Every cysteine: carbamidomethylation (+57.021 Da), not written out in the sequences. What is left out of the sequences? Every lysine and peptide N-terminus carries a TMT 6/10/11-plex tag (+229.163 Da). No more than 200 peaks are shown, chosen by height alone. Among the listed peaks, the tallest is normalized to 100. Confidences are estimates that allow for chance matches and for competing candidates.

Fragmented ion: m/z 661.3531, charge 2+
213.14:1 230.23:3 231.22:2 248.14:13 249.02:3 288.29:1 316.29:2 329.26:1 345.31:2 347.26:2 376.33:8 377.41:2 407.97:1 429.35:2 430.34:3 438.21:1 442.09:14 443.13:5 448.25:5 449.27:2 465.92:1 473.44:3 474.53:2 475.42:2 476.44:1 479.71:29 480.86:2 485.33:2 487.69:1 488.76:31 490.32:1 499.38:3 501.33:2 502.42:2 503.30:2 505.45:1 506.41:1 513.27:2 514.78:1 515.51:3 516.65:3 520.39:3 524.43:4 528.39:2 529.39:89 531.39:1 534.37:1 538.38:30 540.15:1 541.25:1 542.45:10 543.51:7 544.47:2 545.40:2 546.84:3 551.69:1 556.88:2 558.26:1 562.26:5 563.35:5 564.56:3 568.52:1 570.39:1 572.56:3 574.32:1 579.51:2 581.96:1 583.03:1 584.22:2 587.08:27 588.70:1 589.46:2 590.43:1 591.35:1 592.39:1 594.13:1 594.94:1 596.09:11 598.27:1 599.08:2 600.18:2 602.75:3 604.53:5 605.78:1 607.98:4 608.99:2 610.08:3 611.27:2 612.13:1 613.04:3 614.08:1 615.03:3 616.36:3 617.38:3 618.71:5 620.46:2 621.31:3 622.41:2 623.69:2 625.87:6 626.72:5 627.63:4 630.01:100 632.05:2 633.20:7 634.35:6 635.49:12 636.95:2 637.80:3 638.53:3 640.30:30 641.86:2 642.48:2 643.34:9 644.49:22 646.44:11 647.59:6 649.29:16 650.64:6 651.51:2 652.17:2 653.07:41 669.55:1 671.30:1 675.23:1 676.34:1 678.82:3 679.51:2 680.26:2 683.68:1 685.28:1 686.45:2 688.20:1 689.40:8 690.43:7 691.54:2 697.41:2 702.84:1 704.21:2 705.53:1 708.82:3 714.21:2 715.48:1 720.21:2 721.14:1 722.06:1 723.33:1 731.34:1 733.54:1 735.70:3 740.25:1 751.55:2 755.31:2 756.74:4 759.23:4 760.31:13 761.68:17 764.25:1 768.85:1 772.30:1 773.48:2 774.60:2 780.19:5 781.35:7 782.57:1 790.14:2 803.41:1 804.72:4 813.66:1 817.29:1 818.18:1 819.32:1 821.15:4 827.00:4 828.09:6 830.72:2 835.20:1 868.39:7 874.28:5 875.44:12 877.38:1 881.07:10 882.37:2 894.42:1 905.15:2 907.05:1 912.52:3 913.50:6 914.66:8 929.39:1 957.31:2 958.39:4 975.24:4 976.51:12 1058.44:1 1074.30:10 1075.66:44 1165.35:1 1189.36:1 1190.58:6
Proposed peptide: AQIFANTVDN (very likely, 85%); or something else (long shot, 15%)
Mods: only the fixed ones; Elemental formula: C55[13C]4H93N14[15N]O19; Mass error: +3.0 ppm; Share of listed intensity explained: 8%; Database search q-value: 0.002; From protein: Keratin, type I cytoskeletal 18 (KRT18, P05783); Location: 138-147; Organism: Homo sapiens; Measured neutral mass: 1320.692 Da; Specificity: one end was not made by the enzyme
Fragment ions:
760.31	b5
248.14	y2
875.44	y8-H2O
542.45	b3
689.40	b4
633.20	y6
448.25	y4
562.26	y5
524.43	b3-H2O
347.26	y3
429.35	b2

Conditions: Sample: Homo sapiens. Conditions of this sample: run type: fraction series; material: hiPSC-derived pancreatic endocrine cells and adult pancreatic islets (mixed in TMT pool); extract: basic pH reversed-phase peptide fraction. The proteins underwent trypsin digestion. Measured on Orbitrap Fusion (CID). MS2 resolution: low (0.5 m/z tolerance).